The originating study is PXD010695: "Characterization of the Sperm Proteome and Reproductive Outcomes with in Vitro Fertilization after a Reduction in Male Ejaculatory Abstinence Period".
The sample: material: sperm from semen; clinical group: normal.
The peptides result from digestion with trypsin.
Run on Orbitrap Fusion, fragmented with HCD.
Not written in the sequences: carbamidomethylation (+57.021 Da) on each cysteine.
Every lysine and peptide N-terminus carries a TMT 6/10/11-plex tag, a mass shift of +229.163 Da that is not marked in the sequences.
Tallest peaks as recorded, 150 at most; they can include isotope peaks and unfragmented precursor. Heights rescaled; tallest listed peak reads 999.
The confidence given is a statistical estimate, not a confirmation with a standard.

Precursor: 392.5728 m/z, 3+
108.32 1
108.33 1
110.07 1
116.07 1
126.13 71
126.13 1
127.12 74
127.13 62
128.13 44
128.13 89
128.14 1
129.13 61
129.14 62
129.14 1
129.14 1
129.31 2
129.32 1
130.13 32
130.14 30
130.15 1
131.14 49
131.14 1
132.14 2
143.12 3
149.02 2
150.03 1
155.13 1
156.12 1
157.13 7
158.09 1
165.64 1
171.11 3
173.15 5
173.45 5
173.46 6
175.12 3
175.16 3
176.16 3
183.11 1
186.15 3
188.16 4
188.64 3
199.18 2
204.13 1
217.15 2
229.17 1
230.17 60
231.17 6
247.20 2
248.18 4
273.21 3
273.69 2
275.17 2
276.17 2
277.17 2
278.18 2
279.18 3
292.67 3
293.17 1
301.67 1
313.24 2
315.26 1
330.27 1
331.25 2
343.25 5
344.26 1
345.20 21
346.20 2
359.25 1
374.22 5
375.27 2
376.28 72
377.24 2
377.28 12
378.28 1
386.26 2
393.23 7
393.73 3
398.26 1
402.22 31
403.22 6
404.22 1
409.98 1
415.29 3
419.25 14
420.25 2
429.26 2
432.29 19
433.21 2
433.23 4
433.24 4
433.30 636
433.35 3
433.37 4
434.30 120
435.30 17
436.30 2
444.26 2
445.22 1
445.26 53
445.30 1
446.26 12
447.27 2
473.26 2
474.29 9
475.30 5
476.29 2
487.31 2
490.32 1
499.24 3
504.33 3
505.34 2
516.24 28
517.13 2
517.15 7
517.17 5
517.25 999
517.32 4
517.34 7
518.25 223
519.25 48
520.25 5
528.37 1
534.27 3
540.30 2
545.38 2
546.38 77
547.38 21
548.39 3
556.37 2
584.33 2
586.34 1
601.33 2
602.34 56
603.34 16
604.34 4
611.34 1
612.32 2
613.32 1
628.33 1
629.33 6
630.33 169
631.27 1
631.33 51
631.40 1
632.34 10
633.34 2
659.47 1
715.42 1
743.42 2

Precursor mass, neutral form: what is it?
1174.697 Da; that is (m/z − 1.00728) times 3.

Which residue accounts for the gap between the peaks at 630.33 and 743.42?
The step is 113.09; leucine or isoleucine (L/I) has residue mass 113.08 and matches it.

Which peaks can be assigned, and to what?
[(376.28, "y1+ +K"), (188.64, "y1++"), (433.30, "y2+ +G"), (217.15, "y2++"), (546.38, "y3+ +L"), (273.69, "y3++"), (659.47, "y4+ +I"), (345.20, "b1+ +D"), (402.22, "b2+ +G"), (517.25, "b3+ +D"), (630.33, "b4+ +I"), (743.42, "b5+ +L"), (359.25, "y1-NH3+"), (415.29, "y2-H2O+"), (528.37, "y3-H2O+"), (499.24, "b3-H2O+"), (612.32, "b4-H2O+"), (374.22, "a2+"), (602.34, "a4+"), (715.42, "a5+"), (143.12, "internal-LG-CO"), (171.11, "internal-LG"), (230.17, "tag ion"), (126.13, "tag reporter"), (126.13, "tag reporter"), (127.12, "tag reporter"), (127.13, "tag reporter"), (128.13, "tag reporter"), (128.13, "tag reporter"), (128.14, "tag reporter"), (129.13, "tag reporter"), (129.14, "tag reporter"), (129.14, "tag reporter"), (129.14, "tag reporter"), (130.13, "tag reporter"), (130.14, "tag reporter"), (130.15, "tag reporter"), (131.14, "tag reporter"), (131.14, "tag reporter"), (132.14, "tag reporter M+1"), (231.17, "tag ion M+1"), (346.20, "b1+ M+1"), (377.28, "y1+ M+1"), (378.28, "y1+ M+2"), (403.22, "b2+ M+1"), (404.22, "b2+ M+2"), (434.30, "y2+ M+1"), (435.30, "y2+ M+2"), (436.30, "y2+ M+3"), (518.25, "b3+ M+1"), (519.25, "b3+ M+2"), (520.25, "b3+ M+3"), (547.38, "y3+ M+1"), (548.39, "y3+ M+2"), (603.34, "a4+ M+1"), (604.34, "a4+ M+2"), (613.32, "b4-H2O+ M+1"), (631.33, "b4+ M+1"), (632.34, "b4+ M+2"), (633.34, "b4+ M+3")]

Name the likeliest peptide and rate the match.
DGDILGK
ID confidence: high, 99%
Lower-ranked matches: none in contention